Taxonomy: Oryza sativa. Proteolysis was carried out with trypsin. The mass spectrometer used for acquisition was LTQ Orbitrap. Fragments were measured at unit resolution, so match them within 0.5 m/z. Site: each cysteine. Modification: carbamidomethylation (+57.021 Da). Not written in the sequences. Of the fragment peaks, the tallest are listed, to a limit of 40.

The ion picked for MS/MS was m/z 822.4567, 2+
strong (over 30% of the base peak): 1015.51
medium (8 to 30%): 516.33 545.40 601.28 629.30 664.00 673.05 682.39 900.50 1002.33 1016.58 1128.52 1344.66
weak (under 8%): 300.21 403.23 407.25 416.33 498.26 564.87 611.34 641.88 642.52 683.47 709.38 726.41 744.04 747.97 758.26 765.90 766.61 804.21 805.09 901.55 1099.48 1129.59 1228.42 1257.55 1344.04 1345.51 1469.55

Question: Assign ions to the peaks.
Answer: 416.33 (y4); 545.40 (y5); 642.52 (y6); 1015.51 (y9); 1128.52 (y10); 564.87 (y10++); 765.90 (y13++); 516.33 (b4); 629.30 (b5); 726.41 (b6); 1002.33 (b8); 1099.48 (b9); 1228.42 (b10); 900.50 (y8-H2O); 498.26 (b4-H2O); 611.34 (b5-H2O); 601.28 (a5); 1016.58 (y9 isotope); 1129.59 (y10 isotope)

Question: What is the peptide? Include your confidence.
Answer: LLCEIPYLPEGVLK (very strong, 99%)